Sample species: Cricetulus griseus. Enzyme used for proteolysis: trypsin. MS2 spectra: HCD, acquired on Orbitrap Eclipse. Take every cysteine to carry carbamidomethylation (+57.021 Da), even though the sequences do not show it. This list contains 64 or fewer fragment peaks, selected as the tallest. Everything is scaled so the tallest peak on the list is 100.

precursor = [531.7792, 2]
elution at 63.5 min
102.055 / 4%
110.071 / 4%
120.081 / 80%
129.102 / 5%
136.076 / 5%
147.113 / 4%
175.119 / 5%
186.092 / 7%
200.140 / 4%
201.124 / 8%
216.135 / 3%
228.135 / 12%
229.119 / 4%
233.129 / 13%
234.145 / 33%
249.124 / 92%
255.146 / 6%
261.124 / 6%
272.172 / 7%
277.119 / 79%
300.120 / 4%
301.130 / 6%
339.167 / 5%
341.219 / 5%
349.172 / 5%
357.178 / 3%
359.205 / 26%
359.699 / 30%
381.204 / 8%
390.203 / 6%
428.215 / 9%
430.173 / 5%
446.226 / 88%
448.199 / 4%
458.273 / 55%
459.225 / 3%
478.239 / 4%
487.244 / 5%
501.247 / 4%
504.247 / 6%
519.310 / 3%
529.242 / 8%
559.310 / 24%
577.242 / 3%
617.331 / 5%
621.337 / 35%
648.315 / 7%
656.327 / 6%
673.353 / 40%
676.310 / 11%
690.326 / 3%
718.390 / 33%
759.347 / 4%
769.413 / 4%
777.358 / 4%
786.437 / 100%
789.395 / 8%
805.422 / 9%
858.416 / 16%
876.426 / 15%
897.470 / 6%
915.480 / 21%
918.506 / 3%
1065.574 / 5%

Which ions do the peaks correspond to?
  102.055 imm(E)
  120.081 imm(F)
  129.102 y1-H2O
  147.113 y1
  200.140 int(LN-CO)
  216.135 y2-H2O
  228.135 int(LN)
  234.145 y2
  249.124 a2
  277.119 b2
  300.120 int(PDS)
  339.167 int(ELN-H2O)
  341.219 int(LNL)
  349.172 y3
  357.178 int(ELN)
  390.203 b3
  428.215 y4-H2O
  446.226 y4
  504.247 b4
  559.310 y5
  617.331 b5
  656.327 y6-NH3
  673.353 y6
  769.413 y7-NH3
  786.437 y7
  897.470 y8-H2O
  915.480 y8

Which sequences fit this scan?
- FELNLPDSK (confidence 99%)

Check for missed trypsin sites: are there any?
No, none.

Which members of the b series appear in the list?
b2, b3, b4 and b5.

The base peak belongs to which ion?
m/z 786.437 is y7: the last 7 residues (LNLPDSK), charge 1+.